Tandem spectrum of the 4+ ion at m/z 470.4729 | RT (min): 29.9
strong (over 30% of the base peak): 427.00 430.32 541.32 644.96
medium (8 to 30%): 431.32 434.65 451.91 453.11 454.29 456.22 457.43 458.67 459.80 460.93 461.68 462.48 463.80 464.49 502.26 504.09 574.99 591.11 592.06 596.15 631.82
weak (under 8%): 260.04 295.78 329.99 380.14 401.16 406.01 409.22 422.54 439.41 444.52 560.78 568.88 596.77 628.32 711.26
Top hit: REDCSPADKPYIEEAR
Estimated confidence: 0.99
Modifications: none; Chemical formula: C78H123N23O29S; Calculated monoisotopic mass: 1877.8578 Da; Explained intensity: 43%; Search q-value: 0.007; Neutral mass: 1877.862 Da; Residues the ladder does not order: E2-D3, C4-S5, D8-Y11, I12-R16
Peak assignments: b7^2 = 380.14, b3 = 401.16, y11^3 = 430.32, y4 or b4 = 504.09, b10-H2O^2 = 541.32, y9^2 = 560.78, y15^3 = 574.99, b5 = 591.11, b5 isotope = 592.06, y10^2 = 596.15, b11^2 = 631.82, y11^2 = 644.96

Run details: Proteins were digested with trypsin. Fragmentation used: CID. MS2 resolution: low (0.5 m/z tolerance).